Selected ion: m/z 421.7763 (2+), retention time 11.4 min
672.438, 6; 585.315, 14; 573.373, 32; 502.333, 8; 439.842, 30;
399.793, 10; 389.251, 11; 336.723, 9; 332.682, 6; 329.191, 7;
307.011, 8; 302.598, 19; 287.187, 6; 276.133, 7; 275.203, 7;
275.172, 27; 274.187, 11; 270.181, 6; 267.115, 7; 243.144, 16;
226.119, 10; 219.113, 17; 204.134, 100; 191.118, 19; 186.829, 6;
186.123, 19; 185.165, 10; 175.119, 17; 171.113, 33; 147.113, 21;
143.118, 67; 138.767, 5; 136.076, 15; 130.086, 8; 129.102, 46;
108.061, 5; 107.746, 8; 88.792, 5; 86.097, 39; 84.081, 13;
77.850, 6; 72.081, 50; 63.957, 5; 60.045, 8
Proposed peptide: GLVAINKK (prob. 0.99)
Formula: C38H71N11O10 | Calculated mass: 841.5385 Da | Precursor error: -0.6 ppm | Matched intensity: 46% | Cleavages seen: 6 of 7 | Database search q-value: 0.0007 | Protein: Actin cytoskeleton-regulatory complex protein END3 (ASPBRDRAFT_193607, A0A1L9UTR0) | Location: 667-674 | Organism: Aspergillus brasiliensis | Observed mass: 841.538 Da | Order not shown by the fragments: G1-L2
Fragment annotation: imm V = 72.081; imm K-NH3 = 84.081; imm L/I = 86.097; y1-H2O = 129.102; y1-NH3 = 130.086; a2 = 143.118; y1 = 147.113; b2 = 171.113; b3 = 270.181; y2 = 275.203; y5^2+ = 287.187; y6^2+ = 336.723; y3 = 389.251; y4 = 502.333; y5 = 573.373; y6 = 672.438

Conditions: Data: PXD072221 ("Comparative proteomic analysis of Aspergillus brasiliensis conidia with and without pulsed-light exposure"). The material is from Aspergillus brasiliensis CBS 101740. Sample conditions: strain: CBS 101740; material: conidia; treatment: untreated control; dose: 0 J/cm2. The proteins were cleaved with trypsin. Acquisition was done on Q Exactive HF.